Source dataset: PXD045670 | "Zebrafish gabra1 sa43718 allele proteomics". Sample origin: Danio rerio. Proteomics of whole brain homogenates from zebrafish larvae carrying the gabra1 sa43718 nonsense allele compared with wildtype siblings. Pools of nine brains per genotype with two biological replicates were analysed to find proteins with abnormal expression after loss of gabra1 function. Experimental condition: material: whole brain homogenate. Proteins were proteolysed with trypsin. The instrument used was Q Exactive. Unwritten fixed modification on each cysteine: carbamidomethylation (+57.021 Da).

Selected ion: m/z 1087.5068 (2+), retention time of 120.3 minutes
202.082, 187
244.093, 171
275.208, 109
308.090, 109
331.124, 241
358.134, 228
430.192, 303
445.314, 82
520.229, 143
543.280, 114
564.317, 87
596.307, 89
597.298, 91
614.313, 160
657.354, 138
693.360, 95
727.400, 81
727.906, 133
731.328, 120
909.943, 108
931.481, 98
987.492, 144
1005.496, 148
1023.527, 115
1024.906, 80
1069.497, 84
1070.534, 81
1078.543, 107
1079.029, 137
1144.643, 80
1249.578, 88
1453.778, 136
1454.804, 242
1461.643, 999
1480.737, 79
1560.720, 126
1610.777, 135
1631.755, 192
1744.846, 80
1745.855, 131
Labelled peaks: 1005.50 -> y10, 1249.58 -> y12, 1461.64 -> y14, 731.33 -> y14++, 1560.72 -> y15, 1631.76 -> y16, 1744.85 -> y17, 202.08 -> b2, 331.12 -> b3, 430.19 -> b4, 543.28 -> b5, 614.31 -> b6, 987.49 -> y10-H2O, 596.31 -> b6-H2O, 597.30 -> b6-NH3, 1745.86 -> y17 M+1
Best candidate: NSEVIAVPDEDGRAASASEEK
Certainty: 90%
PTMs: none
Calculated monoisotopic mass: 2173.0135 Da
Intensity explained: 53%
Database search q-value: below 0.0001
Taxon: Danio rerio
Precursor neutral mass: 2172.999 Da